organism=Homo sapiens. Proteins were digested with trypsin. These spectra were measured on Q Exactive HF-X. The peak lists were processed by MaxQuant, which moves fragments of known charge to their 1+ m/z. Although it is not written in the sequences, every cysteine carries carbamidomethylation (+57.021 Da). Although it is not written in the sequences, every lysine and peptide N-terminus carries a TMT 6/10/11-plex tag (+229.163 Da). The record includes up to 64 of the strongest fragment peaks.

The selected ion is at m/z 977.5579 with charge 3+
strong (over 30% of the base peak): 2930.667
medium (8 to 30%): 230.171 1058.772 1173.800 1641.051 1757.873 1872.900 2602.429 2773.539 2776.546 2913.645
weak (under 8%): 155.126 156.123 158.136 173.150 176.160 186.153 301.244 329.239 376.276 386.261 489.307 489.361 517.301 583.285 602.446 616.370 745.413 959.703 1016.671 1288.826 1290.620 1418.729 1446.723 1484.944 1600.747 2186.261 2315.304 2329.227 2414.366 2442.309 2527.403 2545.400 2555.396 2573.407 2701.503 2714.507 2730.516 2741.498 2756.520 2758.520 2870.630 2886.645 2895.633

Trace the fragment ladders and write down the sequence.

The neutral mass calculated from the precursor m/z 977.5579 and charge 3+ is 2929.652 Da.

The y series is read from the C-terminus and starts from water plus a proton (19.018):
y1 376.276: +357.258 = K(+229.16)
y2 489.361: +113.085 = L/I
y3 602.446: +113.085 = L/I
y4 959.703: +357.257 = K(+229.16)
y5 1058.772: +99.069 = V
y6 1173.800: +115.028 = D
y7 1288.826: +115.026 = D
y9 1484.944: +196.118 = possibly P + V (order not shown)
y10 1641.051: +156.107 = R
y ion 2186.261: +545.210 = a gap, not read here
y ion 2315.304: +129.043 = E
y ion 2414.366: +99.062 = V
y ion 2545.400: +131.034 = M
y ion 2602.429: +57.029 = G
How far from the last y ion to MH+? 328.23 = V with the terminal +229.16

b ladder (N-terminus first), start = proton (1.007):
b1 329.239: +328.232 = V with the terminal +229.16
b2 386.261: +57.022 = G
b3 517.301: +131.040 = M
b4 616.370: +99.069 = V
b5 745.413: +129.043 = E
b ion 1290.620: +545.207 = a gap, not read here
b ion 1446.723: +156.103 = R
b ion 1757.873: +311.150 = a gap, not read here
b ion 1872.900: +115.027 = D
b ion 2329.227: +456.327 = possibly K(+229.16) + V (order not shown)
b ion 2442.309: +113.082 = L/I
b ion 2555.396: +113.087 = L/I
From: last b ion; to: whole peptide (MH+ - H2O); difference: 357.25 = K(+229.16)

What the steps support is VGMVE(545.207 Da)R(196.118 Da)DDVKLLK; they leave the rest open. Read L as L or I.

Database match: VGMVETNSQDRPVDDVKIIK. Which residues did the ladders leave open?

545.207: TNSQD, 545.208 by calculation
196.118: PV, 196.121 by calculation
Whole peptide: calculated 2929.652 Da, measured 2929.652.

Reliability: 0.99
Annotation:
* 230.171 = whole tag
* 301.244 = a1
* 329.239 = b1
* 376.276 = y1
* 386.261 = b2
* 489.307 = a3
* 489.361 = y2
* 517.301 = b3
* 602.446 = y3
* 616.370 = b4
* 745.413 = b5
* 959.703 = y4
* 1058.772 = y5
* 1173.800 = y6
* 1288.826 = y7
* 1290.620 = b10
* 1418.729 = a11
* 1446.723 = b11
* 1484.944 = y9
* 1641.051 = y10
* 1757.873 = b14
* 1872.900 = b15
* 2186.261 = y15
* 2315.304 = y16
* 2329.227 = b17
* 2414.366 = y17
* 2442.309 = b18
* 2527.403 = y18-H2O
* 2545.400 = y18
* 2555.396 = b19
* 2602.429 = y19
* 2930.667 = parent